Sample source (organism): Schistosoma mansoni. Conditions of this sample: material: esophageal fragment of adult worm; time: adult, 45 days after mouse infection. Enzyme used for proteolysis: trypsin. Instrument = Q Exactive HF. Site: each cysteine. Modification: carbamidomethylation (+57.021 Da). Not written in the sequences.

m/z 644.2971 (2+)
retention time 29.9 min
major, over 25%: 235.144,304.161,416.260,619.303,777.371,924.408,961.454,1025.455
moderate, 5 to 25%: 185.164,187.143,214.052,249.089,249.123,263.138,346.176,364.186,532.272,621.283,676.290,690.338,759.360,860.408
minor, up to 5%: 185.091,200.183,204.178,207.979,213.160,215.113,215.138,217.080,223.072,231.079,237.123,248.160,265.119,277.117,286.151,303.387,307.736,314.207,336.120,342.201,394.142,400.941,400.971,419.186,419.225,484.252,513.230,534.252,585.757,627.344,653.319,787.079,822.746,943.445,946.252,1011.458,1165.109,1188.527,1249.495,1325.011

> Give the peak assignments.
ion	m/z
int. TM(+15.99)-H2O	231.079
a2	235.144
int. YT-CO	237.123
int. TM(+15.99)	249.089
b2	263.138
int. YT	265.119
y2-H2O	286.151
y2	304.161
int. TM(+15.99)S	336.120
b3-H2O	346.176
b3	364.186
y3	419.186
y9 2+	513.230
y4	532.272
b5-CH4SO	534.252
y10-H2O 2+	585.757
y5	619.303
y6	690.338
y7-H2O	759.360
y7	777.371
y8-CH4SO	860.408
y8	924.408
y9-CH4SO	961.454
y9	1025.455
y10	1188.527

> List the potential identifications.
#1 VYTM(+15.99)SASIDER, firm

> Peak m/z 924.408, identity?
m/z 924.408, ion y8, the last 8 residues (MSASIDER), charge 1+.

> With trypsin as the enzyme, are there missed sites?
None present.